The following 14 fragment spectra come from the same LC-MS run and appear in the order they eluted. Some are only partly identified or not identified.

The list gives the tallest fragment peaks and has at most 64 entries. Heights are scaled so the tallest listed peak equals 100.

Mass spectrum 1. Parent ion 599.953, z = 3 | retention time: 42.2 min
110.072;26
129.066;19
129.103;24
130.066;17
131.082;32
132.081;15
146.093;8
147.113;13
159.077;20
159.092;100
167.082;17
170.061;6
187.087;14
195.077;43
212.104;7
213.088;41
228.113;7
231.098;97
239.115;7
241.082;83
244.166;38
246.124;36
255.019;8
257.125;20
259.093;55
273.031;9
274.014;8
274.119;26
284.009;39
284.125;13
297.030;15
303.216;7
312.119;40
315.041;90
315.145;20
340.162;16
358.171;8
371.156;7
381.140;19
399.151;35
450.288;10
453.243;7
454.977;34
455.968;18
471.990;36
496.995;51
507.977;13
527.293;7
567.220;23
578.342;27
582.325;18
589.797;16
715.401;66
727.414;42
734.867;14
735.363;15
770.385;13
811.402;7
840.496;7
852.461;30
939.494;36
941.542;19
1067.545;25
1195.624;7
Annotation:
m/z 147.113: y1 +K
m/z 303.216: y2 +R
m/z 450.288: y3 +F
m/z 578.342: y4 +Q
m/z 715.401: y5 +H
m/z 852.461: y6 +H
m/z 939.494: y7 +S
m/z 1067.545: y8 +Q
m/z 734.867: y11^2 +SWQ
m/z 770.385: y12^2 +A
m/z 259.093: b2 +EE
m/z 129.103: y1-H2O
m/z 589.797: y9-NH3^2
m/z 241.082: b2-H2O
m/z 312.119: b3-H2O
m/z 399.151: b4-H2O
m/z 231.098: a2
m/z 131.082: internal-AS-CO
m/z 159.077: internal-AS
m/z 246.124: internal-SW-CO
m/z 257.125: internal-QQ
m/z 274.119: internal-SW
m/z 315.145: internal-WQ
m/z 110.072: imm(H)
m/z 159.092: imm(W)
m/z 735.363: y11^2 isotope
Match: EEASWQQSHHQFRK (prob. 99%)
Share of listed intensity explained: 54%

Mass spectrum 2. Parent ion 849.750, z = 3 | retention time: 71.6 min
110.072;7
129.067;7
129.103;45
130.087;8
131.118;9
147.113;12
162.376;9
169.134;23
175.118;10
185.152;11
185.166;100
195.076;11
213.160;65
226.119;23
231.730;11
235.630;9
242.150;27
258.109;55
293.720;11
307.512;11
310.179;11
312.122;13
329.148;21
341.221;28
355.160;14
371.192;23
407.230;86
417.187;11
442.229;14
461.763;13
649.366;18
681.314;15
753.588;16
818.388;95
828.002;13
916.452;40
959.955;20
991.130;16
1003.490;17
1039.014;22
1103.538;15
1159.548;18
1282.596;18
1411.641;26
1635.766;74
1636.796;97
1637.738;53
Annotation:
m/z 147.113: y1 +K
m/z 310.179: y2 +Y
m/z 407.230: y3 +P
m/z 649.366: y5 +NK
m/z 1635.766: y14
m/z 818.388: y14^2
m/z 916.452: y16^2 +PV
m/z 959.955: y17^2 +S
m/z 1003.490: y18^2 +S
m/z 1039.014: y19^2 +A
m/z 1103.538: y20^2 +E
m/z 213.160: b2 +VL
m/z 341.221: b3 +Q
m/z 129.103: y1-H2O
m/z 130.087: y1-NH3
m/z 185.166: a2
m/z 226.119: internal-PQ
m/z 242.150: internal-LQ
m/z 258.109: internal-QE
m/z 329.148: internal-QEA
m/z 355.160: internal-PQE
m/z 371.192: internal-LQE
m/z 442.229: internal-LQEA
Match: VLQEASSPVPQETNSNTDNKPYK at M+1 (prob. 85%)
Share of listed intensity explained: 66%

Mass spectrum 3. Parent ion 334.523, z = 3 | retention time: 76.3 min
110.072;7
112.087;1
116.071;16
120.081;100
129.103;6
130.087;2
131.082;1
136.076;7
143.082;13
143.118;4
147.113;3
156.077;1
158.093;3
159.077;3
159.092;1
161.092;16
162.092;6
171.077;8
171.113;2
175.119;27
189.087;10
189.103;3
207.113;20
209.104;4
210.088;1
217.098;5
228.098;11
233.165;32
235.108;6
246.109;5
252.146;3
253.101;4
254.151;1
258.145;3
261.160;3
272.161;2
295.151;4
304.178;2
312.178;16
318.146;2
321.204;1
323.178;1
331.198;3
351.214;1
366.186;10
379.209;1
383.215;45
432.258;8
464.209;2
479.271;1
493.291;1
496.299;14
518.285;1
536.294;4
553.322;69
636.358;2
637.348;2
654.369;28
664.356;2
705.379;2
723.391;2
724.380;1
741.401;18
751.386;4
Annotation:
m/z 175.119: y1 +R
m/z 312.178: y2 +H
m/z 383.215: y3 +A
m/z 496.299: y4 +L
m/z 553.322: y5 +G
m/z 654.369: y6 +T
m/z 741.401: y7 +S
m/z 261.160: b2 +LF
m/z 158.093: y1-NH3
m/z 295.151: y2-NH3
m/z 366.186: y3-NH3
m/z 479.271: y4-NH3
m/z 536.294: y5-NH3
m/z 636.358: y6-H2O
m/z 637.348: y6-NH3
m/z 723.391: y7-H2O
m/z 724.380: y7-NH3
m/z 233.165: a2
m/z 131.082: internal-TG-CO
m/z 143.118: internal-GL-CO
m/z 159.077: internal-TG
m/z 161.092: internal-ST-CO
m/z 171.077: internal-ST-H2O
m/z 171.113: internal-GL
m/z 189.087: internal-ST
m/z 207.113: internal-FS-CO
m/z 209.104: internal-AH
m/z 217.098: internal-FS-H2O
m/z 228.098: internal-STG-H2O
m/z 235.108: internal-FS
m/z 246.109: internal-STG
m/z 254.151: internal-TGL-H2O
m/z 272.161: internal-TGL
m/z 379.209: internal-GLAH
m/z 110.072: imm(H)
m/z 112.087: imm(R-NH3)
m/z 120.081: imm(F)
Match: LFSTGLAHR (prob. 99%)
Share of listed intensity explained: 83%

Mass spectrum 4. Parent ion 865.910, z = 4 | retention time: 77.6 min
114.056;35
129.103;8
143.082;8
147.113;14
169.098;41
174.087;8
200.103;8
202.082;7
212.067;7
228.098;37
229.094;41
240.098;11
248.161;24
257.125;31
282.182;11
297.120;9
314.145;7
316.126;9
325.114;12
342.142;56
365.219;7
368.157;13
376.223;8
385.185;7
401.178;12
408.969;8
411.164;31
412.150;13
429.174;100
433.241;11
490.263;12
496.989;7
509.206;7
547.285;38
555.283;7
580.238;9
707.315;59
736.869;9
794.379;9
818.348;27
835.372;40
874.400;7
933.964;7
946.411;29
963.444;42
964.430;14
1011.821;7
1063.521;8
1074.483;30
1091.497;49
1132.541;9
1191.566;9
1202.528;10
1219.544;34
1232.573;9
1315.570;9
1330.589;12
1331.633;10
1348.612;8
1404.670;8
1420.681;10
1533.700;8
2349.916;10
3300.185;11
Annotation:
m/z 147.113: y1 +K
m/z 248.161: y2 +T
m/z 376.223: y4 +GA
m/z 433.241: y5 +G
m/z 490.263: y6 +G
m/z 547.285: y7 +G
m/z 707.315: y8 +C[Carbamidomethyl]
m/z 835.372: y9 +Q
m/z 963.444: y10 +Q
m/z 1091.497: y11 +Q
m/z 1219.544: y12 +Q
m/z 1132.541: y23^2
m/z 114.056: b1 +[Acetyl]-A
m/z 228.098: b2 +N
m/z 342.142: b3 +N
m/z 429.174: b4 +S
m/z 129.103: y1-H2O
m/z 818.348: y9-NH3
m/z 946.411: y10-NH3
m/z 1074.483: y11-NH3
m/z 1202.528: y12-NH3
m/z 1330.589: y13-NH3
m/z 325.114: b3-NH3
m/z 411.164: b4-H2O
m/z 412.150: b4-NH3
m/z 509.206: b5-NH3
m/z 580.238: b6-NH3
m/z 794.379: b8-NH3
m/z 1404.670: b14-H2O
m/z 200.103: a2
m/z 314.145: a3
m/z 401.178: a4
m/z 143.082: internal-AA
m/z 169.098: internal-PA
m/z 174.087: internal-NS-CO
m/z 202.082: internal-NS
m/z 229.094: internal-NN
m/z 257.125: internal-QQ
m/z 282.182: internal-PAL
m/z 316.126: internal-NNS
m/z 385.185: internal-QQQ
Match: [Acetyl]-ANNSPALTGNSQPQHQAAAAAAQQQQQC[Carbamidomethyl]GGGGATK (prob. 90%)
Share of listed intensity explained: 82%

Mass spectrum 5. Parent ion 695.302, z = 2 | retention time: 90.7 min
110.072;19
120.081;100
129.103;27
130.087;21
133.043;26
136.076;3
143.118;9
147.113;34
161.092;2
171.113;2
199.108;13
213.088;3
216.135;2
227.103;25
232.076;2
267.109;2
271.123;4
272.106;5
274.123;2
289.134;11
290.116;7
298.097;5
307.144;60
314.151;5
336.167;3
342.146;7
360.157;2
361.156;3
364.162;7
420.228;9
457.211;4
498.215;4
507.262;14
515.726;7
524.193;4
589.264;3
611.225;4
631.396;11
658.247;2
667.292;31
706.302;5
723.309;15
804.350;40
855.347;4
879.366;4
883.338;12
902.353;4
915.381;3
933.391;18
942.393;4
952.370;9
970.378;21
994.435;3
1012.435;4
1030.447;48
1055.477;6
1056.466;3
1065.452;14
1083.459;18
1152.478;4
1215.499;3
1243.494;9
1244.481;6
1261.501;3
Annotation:
m/z 147.113: y1 +K
m/z 307.144: y2 +C[Carbamidomethyl]
m/z 420.228: y3 +L
m/z 507.262: y4 +S
m/z 667.292: y5 +C[Carbamidomethyl]
m/z 804.350: y6 +H
m/z 933.391: y7 +E
m/z 1030.447: y8 +P
m/z 515.726: y8^2
m/z 589.264: y9^2 +F
m/z 213.088: b2 +[Gln->pyro-Glu]-QT
m/z 360.157: b3 +F
m/z 457.211: b4 +P
m/z 723.309: b6 +EH
m/z 883.338: b7 +C[Carbamidomethyl]
m/z 970.378: b8 +S
m/z 1083.459: b9 +L
m/z 1243.494: b10 +C[Carbamidomethyl]
m/z 129.103: y1-H2O
m/z 130.087: y1-NH3
m/z 289.134: y2-H2O
m/z 290.116: y2-NH3
m/z 915.381: y7-H2O
m/z 1012.435: y8-H2O
m/z 342.146: b3-H2O
m/z 952.370: b8-H2O
m/z 1065.452: b9-H2O
m/z 855.347: a7
m/z 1215.499: a10
m/z 199.108: internal-PE-CO
m/z 227.103: internal-PE
m/z 267.109: internal-EH
m/z 274.123: internal-LC[Carbamidomethyl]
m/z 298.097: internal-HC[Carbamidomethyl]
m/z 361.156: internal-C[Carbamidomethyl]SL
m/z 364.162: internal-PEH
m/z 498.215: internal-HC[Carbamidomethyl]SL
m/z 524.193: internal-PEHC[Carbamidomethyl]
m/z 611.225: internal-PEHC[Carbamidomethyl]S
m/z 110.072: imm(H)
m/z 120.081: imm(F)
m/z 133.043: imm(C(cam))
Match: [Gln->pyro-Glu]-QTFPEHC[Carbamidomethyl]SLC[Carbamidomethyl]K (prob. 99%)
Share of listed intensity explained: 88%

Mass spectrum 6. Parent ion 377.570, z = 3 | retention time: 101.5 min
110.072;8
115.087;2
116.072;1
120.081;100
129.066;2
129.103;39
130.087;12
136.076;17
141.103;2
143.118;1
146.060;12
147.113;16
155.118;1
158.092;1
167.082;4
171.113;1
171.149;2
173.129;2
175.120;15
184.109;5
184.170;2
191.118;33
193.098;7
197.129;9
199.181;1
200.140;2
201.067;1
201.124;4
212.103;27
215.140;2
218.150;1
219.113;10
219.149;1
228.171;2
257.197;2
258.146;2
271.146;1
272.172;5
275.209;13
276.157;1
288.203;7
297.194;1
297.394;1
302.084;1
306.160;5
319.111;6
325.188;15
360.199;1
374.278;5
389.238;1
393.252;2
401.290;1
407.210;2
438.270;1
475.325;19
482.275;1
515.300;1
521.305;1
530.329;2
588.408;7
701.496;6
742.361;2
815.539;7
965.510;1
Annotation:
m/z 147.113: y1 +K
m/z 275.209: y2 +K
m/z 374.278: y3 +V
m/z 475.325: y4 +T
m/z 588.408: y5 +I
m/z 701.496: y6 +L
m/z 815.539: y7 +N
m/z 219.113: b2 +FA
m/z 129.103: y1-H2O
m/z 130.087: y1-NH3
m/z 257.197: y2-H2O
m/z 191.118: a2
m/z 173.129: internal-TV-CO
m/z 184.109: internal-PN-CO
m/z 197.129: internal-IT-H2O
m/z 201.124: internal-TV
m/z 212.103: internal-PN
m/z 215.140: internal-IT
m/z 228.171: internal-VK
m/z 325.188: internal-PNL
m/z 438.270: internal-PNLI
m/z 120.081: imm(F)
Match: FAPNLITVKK (prob. 99%)
Share of listed intensity explained: 71%

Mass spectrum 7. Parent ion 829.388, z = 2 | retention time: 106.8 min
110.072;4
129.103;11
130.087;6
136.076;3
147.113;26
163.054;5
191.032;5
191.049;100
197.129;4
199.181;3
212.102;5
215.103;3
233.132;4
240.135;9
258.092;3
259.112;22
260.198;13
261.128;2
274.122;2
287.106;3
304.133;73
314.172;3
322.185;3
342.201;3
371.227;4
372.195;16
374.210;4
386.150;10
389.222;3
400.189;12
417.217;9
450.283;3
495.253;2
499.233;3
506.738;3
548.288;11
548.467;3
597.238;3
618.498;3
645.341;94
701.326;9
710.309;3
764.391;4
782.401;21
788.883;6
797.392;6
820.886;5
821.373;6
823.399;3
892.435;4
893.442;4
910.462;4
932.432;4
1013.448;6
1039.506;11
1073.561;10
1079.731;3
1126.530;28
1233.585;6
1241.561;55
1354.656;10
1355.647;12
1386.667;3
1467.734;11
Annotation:
m/z 147.113: y1 +K
m/z 260.198: y2 +L
m/z 548.288: y4 +C[Carbamidomethyl]Q
m/z 645.341: y5 +P
m/z 782.401: y6 +H
m/z 910.462: y7 +Q
m/z 1039.506: y8 +E
m/z 1126.530: y9 +S
m/z 1241.561: y10 +D
m/z 1354.656: y11 +L
m/z 1467.734: y12 +L
m/z 191.049: b1 +[Carbamyl]-M[Oxidation]
m/z 304.133: b2 +L
m/z 417.217: b3 +L
m/z 1013.448: b8
m/z 129.103: y1-H2O
m/z 130.087: y1-NH3
m/z 371.227: y3-NH3
m/z 240.135: b2-CH4SO
m/z 163.054: a1
m/z 389.222: a3
m/z 797.392: precursor-CH4SO^2
m/z 258.092: internal-PC[Carbamidomethyl]
m/z 342.201: internal-LLD
m/z 386.150: internal-PC[Carbamidomethyl]Q
m/z 499.233: internal-PC[Carbamidomethyl]QL
m/z 110.072: imm(H)
Match: [Carbamyl]-M[Oxidation]LLDSEQHPC[Carbamidomethyl]QLK (prob. 99%)
Share of listed intensity explained: 74%

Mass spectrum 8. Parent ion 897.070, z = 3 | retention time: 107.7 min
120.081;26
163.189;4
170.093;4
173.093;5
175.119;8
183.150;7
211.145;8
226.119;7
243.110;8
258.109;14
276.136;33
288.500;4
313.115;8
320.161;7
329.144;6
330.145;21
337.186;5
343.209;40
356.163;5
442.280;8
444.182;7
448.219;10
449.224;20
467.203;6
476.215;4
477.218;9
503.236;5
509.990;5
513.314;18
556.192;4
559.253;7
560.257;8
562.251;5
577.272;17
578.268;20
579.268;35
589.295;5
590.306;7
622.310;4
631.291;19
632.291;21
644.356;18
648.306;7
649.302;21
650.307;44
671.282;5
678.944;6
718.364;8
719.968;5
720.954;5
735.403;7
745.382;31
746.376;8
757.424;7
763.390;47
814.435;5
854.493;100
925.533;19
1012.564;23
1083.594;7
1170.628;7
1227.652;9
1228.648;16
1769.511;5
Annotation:
m/z 175.119: y1 +R
m/z 343.209: y3 +PA
m/z 442.280: y4 +V
m/z 513.314: y5 +A
m/z 644.356: y6 +M
m/z 854.493: y8 +PL
m/z 925.533: y9 +A
m/z 1012.564: y10 +S
m/z 1083.594: y11 +A
m/z 1170.628: y12 +S
m/z 1227.652: y13 +G
m/z 330.145: b3 +SNQ
m/z 444.182: b4 +N
m/z 313.115: b3-NH3
m/z 671.282: b7-H2O
m/z 243.110: internal-GQG
m/z 1228.648: y13 isotope
Match: SNQNSSAGDNDADGQGSASAPLMAVPAR at M+1 (prob. 80%)

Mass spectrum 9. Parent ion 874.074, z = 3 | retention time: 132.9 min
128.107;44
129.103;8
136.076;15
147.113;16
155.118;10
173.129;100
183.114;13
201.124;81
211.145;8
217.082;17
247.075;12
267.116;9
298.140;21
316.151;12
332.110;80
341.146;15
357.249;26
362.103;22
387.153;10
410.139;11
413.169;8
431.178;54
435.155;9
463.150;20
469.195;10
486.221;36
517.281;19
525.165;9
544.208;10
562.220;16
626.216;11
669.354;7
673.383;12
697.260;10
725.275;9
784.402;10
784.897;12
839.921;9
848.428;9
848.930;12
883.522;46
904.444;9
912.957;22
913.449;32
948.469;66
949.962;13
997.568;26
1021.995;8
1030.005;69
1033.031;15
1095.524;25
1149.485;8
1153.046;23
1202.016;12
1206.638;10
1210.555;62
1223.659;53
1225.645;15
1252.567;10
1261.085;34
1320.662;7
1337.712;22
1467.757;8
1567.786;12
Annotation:
m/z 147.113: y1 +K
m/z 357.249: y3 +PI
m/z 517.281: y4 +C[Carbamidomethyl]
m/z 673.383: y5 +R
m/z 883.522: y7 +PL
m/z 997.568: y8 +N
m/z 1223.659: y10 +PE
m/z 1337.712: y11 +N
m/z 669.354: y11^2
m/z 1567.786: y13 +TE
m/z 784.402: y13^2
m/z 848.428: y14^2 +Q
m/z 912.957: y15^2 +E
m/z 948.469: y16^2 +A
m/z 1030.005: y17^2 +Y
m/z 1095.524: y18^2 +M
m/z 1153.046: y19^2 +D
m/z 1210.555: y20^2 +D
m/z 1261.085: y21^2 +T
m/z 201.124: b2 +VT
m/z 316.151: b3 +D
m/z 431.178: b4 +D
m/z 562.220: b5 +M
m/z 725.275: b6 +Y
m/z 129.103: y1-H2O
m/z 1206.638: y10-NH3
m/z 1320.662: y11-NH3
m/z 839.921: y14-NH3^2
m/z 904.444: y15-NH3^2
m/z 1252.567: y21-NH3^2
m/z 183.114: b2-H2O
m/z 298.140: b3-H2O
m/z 413.169: b4-H2O
m/z 544.208: b5-H2O
m/z 173.129: a2
m/z 211.145: internal-PL
m/z 217.082: internal-TD
m/z 247.075: internal-DM
m/z 332.110: internal-TDD
m/z 341.146: internal-ENP
m/z 362.103: internal-DDM
m/z 410.139: internal-DMY
m/z 463.150: internal-TDDM
m/z 525.165: internal-DDMY
m/z 136.076: imm(Y)
m/z 784.897: y13^2 isotope
m/z 848.930: y14^2 isotope
Match: VTDDMYAEQTENPENPLRC[Carbamidomethyl]PIK (prob. 99%)
Share of listed intensity explained: 82%

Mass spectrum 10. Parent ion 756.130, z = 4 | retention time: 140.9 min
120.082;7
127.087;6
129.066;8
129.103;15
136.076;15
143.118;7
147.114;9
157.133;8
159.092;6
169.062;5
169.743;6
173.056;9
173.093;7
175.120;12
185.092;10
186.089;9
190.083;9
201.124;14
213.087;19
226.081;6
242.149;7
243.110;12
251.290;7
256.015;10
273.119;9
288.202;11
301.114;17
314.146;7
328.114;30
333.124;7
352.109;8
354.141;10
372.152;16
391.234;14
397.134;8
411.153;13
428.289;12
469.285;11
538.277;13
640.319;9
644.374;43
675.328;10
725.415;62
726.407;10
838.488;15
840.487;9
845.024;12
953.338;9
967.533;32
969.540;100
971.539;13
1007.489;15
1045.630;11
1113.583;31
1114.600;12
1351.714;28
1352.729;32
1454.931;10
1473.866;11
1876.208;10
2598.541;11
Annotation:
m/z 175.120: y1 +R
m/z 288.202: y2 +L
m/z 644.374: y6
m/z 969.540: y9 +PDL
m/z 1113.583: y11 +GS
m/z 469.285: b4
m/z 725.415: b7 +AGQ
m/z 838.488: b8 +L
m/z 967.533: b9 +E
m/z 1351.714: b13
m/z 242.149: internal-LGA
m/z 314.146: internal-NQA
m/z 328.114: internal-PDD
m/z 354.141: internal-ENQ-H2O
m/z 372.152: internal-ENQ
m/z 1352.729: b13 isotope
Match: RALQAGQLENQAAPDDTQ[Deamidated]GSPDLGAVELR (prob. 60%) or RALQAGQLENQAAPDDTQGSPDLGAVELR at M+1 (prob. 15%) or RALQAGQLENQ[Deamidated]AAPDDTQGSPDLGAVELR (prob. 5%) or RALQAGQLEN[Deamidated]QAAPDDTQGSPDLGAVELR (prob. 5%)

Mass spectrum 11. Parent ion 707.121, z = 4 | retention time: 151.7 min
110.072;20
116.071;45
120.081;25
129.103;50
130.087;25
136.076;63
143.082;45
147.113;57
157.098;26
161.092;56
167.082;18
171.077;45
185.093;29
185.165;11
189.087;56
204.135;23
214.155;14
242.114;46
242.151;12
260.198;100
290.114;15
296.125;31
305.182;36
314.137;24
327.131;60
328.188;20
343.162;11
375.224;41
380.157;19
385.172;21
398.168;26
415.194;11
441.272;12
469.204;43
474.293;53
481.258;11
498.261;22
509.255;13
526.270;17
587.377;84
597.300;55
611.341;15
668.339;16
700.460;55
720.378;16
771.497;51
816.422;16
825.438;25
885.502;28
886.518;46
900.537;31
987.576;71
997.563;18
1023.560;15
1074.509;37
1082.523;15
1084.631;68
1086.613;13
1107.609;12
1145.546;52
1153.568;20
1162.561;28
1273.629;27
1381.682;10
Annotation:
m/z 147.113: y1 +K
m/z 260.198: y2 +I
m/z 375.224: y3 +D
m/z 474.293: y4 +V
m/z 587.377: y5 +L
m/z 700.460: y6 +L
m/z 771.497: y7 +A
m/z 900.537: y8 +E
m/z 987.576: y9 +S
m/z 1084.631: y10 +P
m/z 189.087: b2 +ST
m/z 816.422: b8
m/z 1074.509: b10 +EE
m/z 1145.546: b11 +A
m/z 129.103: y1-H2O
m/z 130.087: y1-NH3
m/z 171.077: b2-H2O
m/z 242.114: b3-H2O
m/z 343.162: b4-H2O
m/z 161.092: a2
m/z 143.082: internal-AA
m/z 157.098: internal-PS-CO
m/z 167.082: internal-PS-H2O
m/z 185.093: internal-PS
m/z 296.125: internal-PSE-H2O
m/z 314.137: internal-PSE
m/z 327.131: internal-PGGD
m/z 328.188: internal-LVD
m/z 385.172: internal-APSE
m/z 398.168: internal-PGGDA
m/z 415.194: internal-REE
m/z 441.272: internal-LLVD
m/z 469.204: internal-PGGDAA
m/z 611.341: internal-PSEALL
Match: STATEVAREEAKPGGDAAPSEALLVDIK (prob. 99%)
Share of listed intensity explained: 67%

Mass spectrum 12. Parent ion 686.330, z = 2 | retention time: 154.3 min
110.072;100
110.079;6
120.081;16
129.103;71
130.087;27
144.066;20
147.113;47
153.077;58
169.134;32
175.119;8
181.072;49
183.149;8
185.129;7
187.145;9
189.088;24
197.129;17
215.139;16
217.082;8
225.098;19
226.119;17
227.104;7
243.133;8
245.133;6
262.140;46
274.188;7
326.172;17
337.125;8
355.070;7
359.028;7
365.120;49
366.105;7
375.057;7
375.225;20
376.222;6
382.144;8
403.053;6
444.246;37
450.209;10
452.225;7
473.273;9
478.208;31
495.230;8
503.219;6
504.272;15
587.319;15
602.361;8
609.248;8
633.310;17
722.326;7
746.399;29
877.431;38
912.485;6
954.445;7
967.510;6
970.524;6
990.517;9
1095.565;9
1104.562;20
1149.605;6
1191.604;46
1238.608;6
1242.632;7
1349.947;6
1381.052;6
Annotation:
m/z 147.113: y1 +K
m/z 262.140: y2 +D
m/z 375.225: y3 +L
m/z 504.272: y4 +E
m/z 633.310: y5 +E
m/z 746.399: y6 +L
m/z 877.431: y7 +M
m/z 990.517: y8 +L
m/z 1104.562: y9 +N
m/z 1191.604: y10 +S
m/z 181.072: b1 +[Carbamyl]-H
m/z 382.144: b3 +SN
m/z 495.230: b4 +L
m/z 129.103: y1-H2O
m/z 130.087: y1-NH3
m/z 365.120: b3-NH3
m/z 478.208: b4-NH3
m/z 609.248: b5-NH3
m/z 722.326: b6-NH3
m/z 153.077: a1
m/z 215.139: internal-LE-CO
m/z 243.133: internal-LE
m/z 245.133: internal-LM
m/z 503.219: internal-MLEE
m/z 110.072: imm(H)
Match: [Carbamyl]-HSNLMLEELDK (prob. 90%)
Share of listed intensity explained: 64%

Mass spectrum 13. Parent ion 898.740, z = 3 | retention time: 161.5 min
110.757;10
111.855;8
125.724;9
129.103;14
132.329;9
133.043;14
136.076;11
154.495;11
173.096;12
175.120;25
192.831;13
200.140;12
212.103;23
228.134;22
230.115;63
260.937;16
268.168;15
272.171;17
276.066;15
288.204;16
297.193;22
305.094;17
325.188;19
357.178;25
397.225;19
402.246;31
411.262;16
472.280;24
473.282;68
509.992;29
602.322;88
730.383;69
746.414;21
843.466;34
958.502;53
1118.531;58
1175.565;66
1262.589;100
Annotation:
m/z 175.120: y1 +R
m/z 288.204: y2 +L
m/z 402.246: y3 +N
m/z 473.282: y4 +A
m/z 602.322: y5 +E
m/z 730.383: y6 +Q
m/z 843.466: y7 +L
m/z 958.502: y8 +D
m/z 1118.531: y9 +C[Carbamidomethyl]
m/z 1175.565: y10 +G
m/z 1262.589: y11 +S
m/z 230.115: b3 +GAT
m/z 357.178: y6-NH3^2
m/z 212.103: b3-H2O
m/z 325.188: b4-H2O
m/z 200.140: internal-NL-CO
m/z 228.134: internal-NL
m/z 276.066: internal-N[Deamidated]C[Carbamidomethyl]
m/z 305.094: internal-SGC[Carbamidomethyl]
m/z 133.043: imm(C(cam))
Match: GATLAGTDLEN[Deamidated]C[Carbamidomethyl]DLSGC[Carbamidomethyl]DLQEANLR (prob. 98%)
Share of listed intensity explained: 75%

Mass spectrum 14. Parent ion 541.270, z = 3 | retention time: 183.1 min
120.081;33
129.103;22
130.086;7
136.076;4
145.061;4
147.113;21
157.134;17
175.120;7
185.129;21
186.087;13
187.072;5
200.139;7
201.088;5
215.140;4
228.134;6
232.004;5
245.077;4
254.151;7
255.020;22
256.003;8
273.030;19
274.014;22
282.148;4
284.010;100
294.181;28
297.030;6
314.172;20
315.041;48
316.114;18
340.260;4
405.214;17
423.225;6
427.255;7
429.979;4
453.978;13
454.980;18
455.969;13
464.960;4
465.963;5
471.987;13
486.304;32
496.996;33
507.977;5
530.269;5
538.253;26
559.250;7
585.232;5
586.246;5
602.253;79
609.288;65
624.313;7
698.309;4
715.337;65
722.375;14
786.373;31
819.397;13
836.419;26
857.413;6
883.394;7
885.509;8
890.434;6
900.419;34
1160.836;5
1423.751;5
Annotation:
m/z 147.113: y1 +K
m/z 294.181: y2 +F
m/z 423.225: y3 +E
m/z 538.253: y4 +D
m/z 609.288: y5 +A
m/z 722.375: y6 +L
m/z 836.419: y7 +N
m/z 145.061: b1 +[Carbamyl]-T
m/z 602.253: b5
m/z 715.337: b6 +I
m/z 786.373: b7 +A
m/z 900.419: b8 +N
m/z 129.103: y1-H2O
m/z 130.086: y1-NH3
m/z 405.214: y3-H2O
m/z 819.397: y7-NH3
m/z 890.434: y8-NH3
m/z 585.232: b5-NH3
m/z 698.309: b6-NH3
m/z 883.394: b8-NH3
m/z 157.134: internal-IA-CO
m/z 185.129: internal-IA
m/z 186.087: internal-AN
m/z 187.072: internal-AD
m/z 200.139: internal-NL-CO
m/z 228.134: internal-NL
m/z 245.077: internal-ED
m/z 316.114: internal-ADE
m/z 120.081: imm(F)
Match: [Carbamyl]-TGREDIANLADEFK (prob. 90%)
Share of listed intensity explained: 56%

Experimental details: Species: Homo sapiens. Method study testing whether an ultra-tolerant (±500 Da) Sequest database search can assign the many unmatched MS/MS spectra in shotgun proteomics as peptides carrying known or unknown modifications. A deep HEK293T cell proteome dataset, fractionated into 12 fractions each acquired twice, served as test data. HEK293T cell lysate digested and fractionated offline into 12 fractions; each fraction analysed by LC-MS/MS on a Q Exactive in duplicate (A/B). Sample conditions: strain: HEK293T; material: cells; method: Q Exactive, data-dependent MS/MS. The proteins underwent trypsin digestion. How were the ions fragmented? By HCD.